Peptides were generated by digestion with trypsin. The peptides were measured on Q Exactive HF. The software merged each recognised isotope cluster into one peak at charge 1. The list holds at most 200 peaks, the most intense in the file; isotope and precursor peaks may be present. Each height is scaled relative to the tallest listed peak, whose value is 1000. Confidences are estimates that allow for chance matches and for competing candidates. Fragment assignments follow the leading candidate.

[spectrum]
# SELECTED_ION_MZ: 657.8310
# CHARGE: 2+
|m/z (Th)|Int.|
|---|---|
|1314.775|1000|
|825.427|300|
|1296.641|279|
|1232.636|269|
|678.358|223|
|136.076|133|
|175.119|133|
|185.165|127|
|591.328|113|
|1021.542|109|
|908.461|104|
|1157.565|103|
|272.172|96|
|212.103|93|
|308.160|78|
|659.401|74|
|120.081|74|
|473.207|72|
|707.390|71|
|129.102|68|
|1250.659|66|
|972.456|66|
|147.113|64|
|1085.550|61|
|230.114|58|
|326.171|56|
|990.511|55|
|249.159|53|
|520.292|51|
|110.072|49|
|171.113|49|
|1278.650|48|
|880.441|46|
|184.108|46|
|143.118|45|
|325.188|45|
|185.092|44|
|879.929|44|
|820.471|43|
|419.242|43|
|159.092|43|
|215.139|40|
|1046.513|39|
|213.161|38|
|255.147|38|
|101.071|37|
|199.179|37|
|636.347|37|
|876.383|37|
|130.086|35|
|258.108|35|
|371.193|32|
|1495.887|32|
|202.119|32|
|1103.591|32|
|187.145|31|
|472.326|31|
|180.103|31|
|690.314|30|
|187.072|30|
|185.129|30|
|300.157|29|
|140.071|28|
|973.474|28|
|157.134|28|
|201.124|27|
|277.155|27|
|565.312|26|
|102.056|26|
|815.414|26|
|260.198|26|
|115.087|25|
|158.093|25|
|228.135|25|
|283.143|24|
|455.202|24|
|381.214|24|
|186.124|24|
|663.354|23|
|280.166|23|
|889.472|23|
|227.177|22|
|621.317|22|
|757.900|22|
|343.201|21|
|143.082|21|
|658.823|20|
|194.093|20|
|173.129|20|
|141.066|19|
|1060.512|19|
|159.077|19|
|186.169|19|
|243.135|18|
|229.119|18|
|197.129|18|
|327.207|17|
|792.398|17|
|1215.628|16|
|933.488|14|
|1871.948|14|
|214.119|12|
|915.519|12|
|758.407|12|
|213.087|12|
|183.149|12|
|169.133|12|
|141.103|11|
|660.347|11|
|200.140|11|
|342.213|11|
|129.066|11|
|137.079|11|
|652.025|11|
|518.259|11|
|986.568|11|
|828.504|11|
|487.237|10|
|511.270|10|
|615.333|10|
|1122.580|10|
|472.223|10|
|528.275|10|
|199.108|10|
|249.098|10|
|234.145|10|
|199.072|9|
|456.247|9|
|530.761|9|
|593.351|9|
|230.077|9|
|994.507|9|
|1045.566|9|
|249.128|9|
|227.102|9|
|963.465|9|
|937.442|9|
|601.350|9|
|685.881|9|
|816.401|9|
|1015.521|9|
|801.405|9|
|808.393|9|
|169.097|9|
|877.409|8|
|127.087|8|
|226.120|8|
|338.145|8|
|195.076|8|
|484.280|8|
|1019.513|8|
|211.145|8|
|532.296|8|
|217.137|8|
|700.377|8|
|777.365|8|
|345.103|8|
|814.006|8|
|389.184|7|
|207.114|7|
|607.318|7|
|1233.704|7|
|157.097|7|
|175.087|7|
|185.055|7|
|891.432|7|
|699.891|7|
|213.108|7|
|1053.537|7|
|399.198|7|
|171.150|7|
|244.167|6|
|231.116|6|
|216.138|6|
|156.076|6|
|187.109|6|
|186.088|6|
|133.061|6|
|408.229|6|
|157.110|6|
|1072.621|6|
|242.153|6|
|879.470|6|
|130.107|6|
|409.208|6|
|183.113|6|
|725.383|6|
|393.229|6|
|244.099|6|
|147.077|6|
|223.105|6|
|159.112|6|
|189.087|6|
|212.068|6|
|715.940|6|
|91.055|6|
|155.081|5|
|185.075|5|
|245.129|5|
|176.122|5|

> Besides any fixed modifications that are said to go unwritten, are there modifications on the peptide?
Yes, record oxidation on M4.

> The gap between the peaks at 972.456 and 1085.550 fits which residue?
Spacing 113.094 -> leucine or isoleucine (L/I), residue mass 113.084.

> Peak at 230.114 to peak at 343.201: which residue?
The spacing of 113.087 matches leucine or isoleucine (L/I), whose residue mass is 113.084.

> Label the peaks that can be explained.
  175.119 y1
  272.172 y2
  419.242 y3
  520.292 y4
  591.328 y5
  678.358 y6
  825.427 y7
  972.456 y8
  1085.550 y9
  230.114 b2
  343.201 b3
  157.110 y1-H2O
  158.093 y1-NH3
  255.147 y2-NH3
  660.347 y6-H2O
  808.393 y7-NH3
  908.461 y8-CH4SO
  1021.542 y9-CH4SO
  212.103 b2-H2O
  213.087 b2-NH3
  325.188 b3-H2O
  326.171 b3-NH3
  472.223 b4-H2O
  473.207 b4-NH3
  777.365 b7-H2O
  101.071 a1
  202.119 a2
  120.081 imm(F)
  176.122 y1 iso1
  213.108 b2-H2O iso1
  231.116 b2 iso1

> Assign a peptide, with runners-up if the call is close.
{"QTLM[+15.9949]FSATFPR": 0.99}

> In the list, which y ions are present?
y1, y2, y3, y4, y5, y6, y7, y8 and y9.